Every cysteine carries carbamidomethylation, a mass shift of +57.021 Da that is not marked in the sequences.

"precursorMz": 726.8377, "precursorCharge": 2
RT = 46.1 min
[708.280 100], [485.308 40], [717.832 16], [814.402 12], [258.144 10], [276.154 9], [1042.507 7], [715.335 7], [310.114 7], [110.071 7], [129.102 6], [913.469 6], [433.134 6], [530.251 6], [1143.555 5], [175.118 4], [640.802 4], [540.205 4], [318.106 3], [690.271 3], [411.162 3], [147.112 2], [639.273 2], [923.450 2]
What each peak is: 110.071 -> immonium H; 175.118 -> y1; 310.114 -> b3; 411.162 -> b4; 530.251 -> y4; 540.205 -> b5; 639.273 -> b6; 715.335 -> y6; 717.832 -> p-H2O++; 814.402 -> y7; 913.469 -> y8; 1042.507 -> y9; 1143.555 -> y10
Leading candidate: GDHTEVVNAPEER
Confidence: confident, 99%
Error: -2.2 ppm; Protein match: LPS export ABC transporter permease LptG (PP_0983, Q88P70); Position in protein: 210-222; Protein's organism: Pseudomonas putida; Observed mass: 1451.661 Da

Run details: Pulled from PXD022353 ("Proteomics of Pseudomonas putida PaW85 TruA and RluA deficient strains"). The biological source of the sample is Pseudomonas putida KT2440. Sample details: strain: PaW85 (KT2440 isogenic); material: whole cells; genotype: truA deletion; medium: M9 glucose + casamino acids; time: mid-log phase. Cleaved with trypsin. MS instrument: LTQ Orbitrap XL.